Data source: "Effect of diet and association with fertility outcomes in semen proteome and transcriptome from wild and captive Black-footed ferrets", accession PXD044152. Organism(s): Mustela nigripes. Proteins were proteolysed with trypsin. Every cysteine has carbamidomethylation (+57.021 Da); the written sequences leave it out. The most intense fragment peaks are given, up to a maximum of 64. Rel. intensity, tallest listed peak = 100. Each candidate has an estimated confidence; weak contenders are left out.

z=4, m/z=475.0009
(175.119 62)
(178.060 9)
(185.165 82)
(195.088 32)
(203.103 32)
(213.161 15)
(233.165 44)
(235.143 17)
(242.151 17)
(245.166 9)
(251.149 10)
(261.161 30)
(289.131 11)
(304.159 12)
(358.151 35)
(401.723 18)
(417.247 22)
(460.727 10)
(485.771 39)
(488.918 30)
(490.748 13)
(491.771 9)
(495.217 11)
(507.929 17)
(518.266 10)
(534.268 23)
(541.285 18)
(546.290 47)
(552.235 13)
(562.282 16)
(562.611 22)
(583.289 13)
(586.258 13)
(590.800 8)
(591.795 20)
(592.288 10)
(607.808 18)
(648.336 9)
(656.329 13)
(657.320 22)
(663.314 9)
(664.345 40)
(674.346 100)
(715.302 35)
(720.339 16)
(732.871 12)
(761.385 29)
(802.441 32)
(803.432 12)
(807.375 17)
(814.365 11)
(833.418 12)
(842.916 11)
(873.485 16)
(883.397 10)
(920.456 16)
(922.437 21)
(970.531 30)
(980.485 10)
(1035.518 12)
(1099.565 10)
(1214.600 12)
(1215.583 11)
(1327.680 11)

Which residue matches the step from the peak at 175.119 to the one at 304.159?
The two peaks differ by 129.040; this matches glutamate (E), residue mass 129.043.

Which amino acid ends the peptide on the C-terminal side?
Residue: arginine (R).

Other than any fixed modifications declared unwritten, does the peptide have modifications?
No reportable modification.

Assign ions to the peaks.
175.119 y1, 185.165 a2, 195.088 int GH, 213.161 b2, 251.149 int HL, 304.159 y2, 358.151 int YGH, 401.723 y6^2, 417.247 y3, 485.771 y8^2, 488.918 y12^3, 495.217 int HLDE, 507.929 y13^3, 541.285 y9-H2O^2, 546.290 y4, 562.282 y14^3, 562.611 y14^3 iso1, 607.808 y10^2, 656.329 y5-H2O, 657.320 y5-NH3, 664.345 y11^2, 674.346 y5, 732.871 y12^2, 761.385 y13^2, 802.441 y6, 842.916 y14^2, 873.485 y7, 970.531 y8, 1099.565 y9, 1214.600 y10, 1327.680 y11

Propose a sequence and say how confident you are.
IVYGHLDEPAKQEIER
Confidence: confident

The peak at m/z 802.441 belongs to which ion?
m/z 802.441, ion y6, the last 6 residues (KQEIER), charge 1+.

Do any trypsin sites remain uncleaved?
Count: 1. Location: after K11.

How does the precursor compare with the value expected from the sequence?
The computed m/z is 475.0008; the error is therefore +0.2 ppm.